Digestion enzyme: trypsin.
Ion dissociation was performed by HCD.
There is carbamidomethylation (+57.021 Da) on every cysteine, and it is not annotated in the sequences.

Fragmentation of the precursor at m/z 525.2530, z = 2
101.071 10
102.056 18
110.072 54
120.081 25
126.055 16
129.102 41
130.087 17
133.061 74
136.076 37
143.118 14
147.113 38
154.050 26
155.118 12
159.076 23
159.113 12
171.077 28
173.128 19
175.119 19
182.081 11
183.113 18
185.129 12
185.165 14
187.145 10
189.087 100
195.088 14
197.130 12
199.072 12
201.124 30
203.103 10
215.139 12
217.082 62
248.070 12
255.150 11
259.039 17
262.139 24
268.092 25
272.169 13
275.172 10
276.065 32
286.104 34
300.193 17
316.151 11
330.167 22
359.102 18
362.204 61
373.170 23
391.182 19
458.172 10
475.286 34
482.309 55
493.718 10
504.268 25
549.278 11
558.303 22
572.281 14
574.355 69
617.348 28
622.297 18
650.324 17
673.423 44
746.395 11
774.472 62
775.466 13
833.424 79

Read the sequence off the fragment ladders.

The 2+ precursor ion, m/z 525.2530, has neutral mass 1048.491 Da.

y series read C-terminus first; origin at water plus a proton (19.018):
y1 147.113: +128.095 = K
y2 262.139: +115.026 = D
y3 391.182: +129.043 = E
y4 504.268: +113.086 = L/I
y5 617.348: +113.080 = L/I
y6 746.395: +129.047 = E
y7 833.424: +87.029 = S
Going from the last y ion to the whole peptide (MH+): 216.07 = perhaps D + T, or E + S (order unknown)

The steps fix <gap 216.07>SELLEDK, where a mass stands for residues that they leave open. Read L as L or I.

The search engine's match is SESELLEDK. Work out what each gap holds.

SE accounts for the 216.07 gap (calc. 216.075).
Its calculated mass is 1048.492 Da, and the precursor gives 1048.491.

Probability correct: 0.99
Ions assigned: 189.087 = a2 | 833.424 = y7 | 217.082 = b2 | 129.102 = y1-H2O | 147.113 = y1 | 286.104 = b3-H2O | 617.348 = y5 | 504.268 = y4 | 262.139 = y2 | 373.170 = y3-H2O | 330.167 = int. SEL | 391.182 = y3 | 102.056 = imm(E) | 130.087 = y1-NH3 | 199.072 = b2-H2O | 746.395 = y6